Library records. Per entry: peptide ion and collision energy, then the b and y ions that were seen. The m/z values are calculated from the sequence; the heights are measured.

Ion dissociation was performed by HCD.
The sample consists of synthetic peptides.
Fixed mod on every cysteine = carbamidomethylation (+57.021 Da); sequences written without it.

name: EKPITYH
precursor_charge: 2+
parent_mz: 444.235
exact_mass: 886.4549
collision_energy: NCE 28
| m/z | height [%] | assignment |
| :-: | :-: | :-: |
| 156.077 | 76 | y1 |
| 258.145 | 3 | b2 |
| 315.666 | 40 | y5(2+) |
| 319.140 | 35 | y2 |
| 379.713 | 4 | y6(2+) |
| 420.188 | 48 | y3 |
| 533.272 | 16 | y4 |
| 630.325 | 100 | y5 |

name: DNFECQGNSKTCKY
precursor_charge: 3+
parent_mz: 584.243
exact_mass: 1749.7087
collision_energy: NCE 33
| m/z | height [%] | assignment |
| :-: | :-: | :-: |
| 182.081 | 33 | y1 |
| 230.077 | 100 | b2 |
| 310.176 | 25 | y2 |
| 350.178 | 1 | y5(2+) |
| 377.146 | 9 | b3 |
| 393.694 | 5 | y6(2+) |
| 450.716 | 2 | y7(2+) |
| 470.207 | 11 | y3 |
| 479.227 | 17 | y8(2+) |
| 506.188 | 2 | b4 |
| 543.256 | 8 | y9(2+) |
| 571.254 | 14 | y4 |
| 623.271 | 46 | y10(2+) |
| 687.792 | 16 | y11(2+) |
| 699.349 | 16 | y5 |
| 761.327 | 16 | y12(2+) |
| 786.381 | 7 | y6 |
| 900.424 | 3 | y7 |
| 957.446 | 15 | y8 |
| 1085.504 | 2 | y9 |
| 1245.535 | 1 | y10 |

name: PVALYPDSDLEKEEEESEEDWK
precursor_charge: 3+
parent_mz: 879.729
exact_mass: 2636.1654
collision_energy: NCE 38
| m/z | height [%] | assignment |
| :-: | :-: | :-: |
| 147.113 | 16 | y1 |
| 197.128 | 67 | b2 |
| 268.166 | 100 | b3 |
| 333.192 | 45 | y2 |
| 381.250 | 20 | b4 |
| 448.219 | 12 | y3 |
| 544.313 | 5 | b5 |
| 577.262 | 9 | y4 |
| 706.304 | 3 | y5 |
| 793.336 | 9 | y6 |
| 922.379 | 3 | y7 |
| 941.397 | 3 | y15(2+) |
| 1047.437 | 6 | y17(2+) |
| 1051.422 | 4 | y8 |
| 1180.464 | 5 | y9 |
| 1309.507 | 6 | y10 |
| 1437.602 | 6 | y11 |
| 1566.644 | 2 | y12 |

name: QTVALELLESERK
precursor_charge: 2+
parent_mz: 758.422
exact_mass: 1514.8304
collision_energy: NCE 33
| m/z | height [%] | assignment |
| :-: | :-: | :-: |
| 147.113 | 18 | y1 |
| 230.114 | 34 | b2 |
| 303.214 | 14 | y2 |
| 329.182 | 20 | b3 |
| 400.219 | 14 | b4 |
| 432.257 | 5 | y3 |
| 502.275 | 9 | y8(2+) |
| 519.289 | 19 | y4 |
| 558.817 | 6 | y9(2+) |
| 594.335 | 11 | y10(2+) |
| 643.869 | 9 | y11(2+) |
| 648.331 | 47 | y5 |
| 685.370 | 16 | b12(2+) |
| 694.393 | 7 | y12(2+) |
| 761.415 | 64 | y6 |
| 874.499 | 72 | y7 |
| 1003.542 | 100 | y8 |
| 1116.626 | 66 | y9 |
| 1187.663 | 87 | y10 |
| 1286.731 | 46 | y11 |
| 1387.779 | 7 | y12 |

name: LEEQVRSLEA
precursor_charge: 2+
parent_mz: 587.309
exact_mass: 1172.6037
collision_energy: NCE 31
| m/z | height [%] | assignment |
| :-: | :-: | :-: |
| 219.098 | 6 | y2 |
| 243.134 | 60 | b2 |
| 332.182 | 1 | y3 |
| 372.177 | 8 | b3 |
| 378.206 | 2 | b6(2+) |
| 401.725 | 1 | y7(2+) |
| 419.214 | 1 | y4 |
| 421.722 | 6 | b7(2+) |
| 466.246 | 1 | y8(2+) |
| 478.264 | 2 | b8(2+) |
| 500.235 | 4 | b4 |
| 542.785 | 2 | b9(2+) |
| 575.315 | 27 | y5 |
| 599.304 | 2 | b5 |
| 674.383 | 24 | y6 |
| 755.405 | 6 | b6 |
| 802.442 | 31 | y7 |
| 842.437 | 29 | b7 |
| 931.484 | 100 | y8 |
| 955.521 | 19 | b8 |
| 1060.527 | 31 | y9 |
| 1084.563 | 5 | b9 |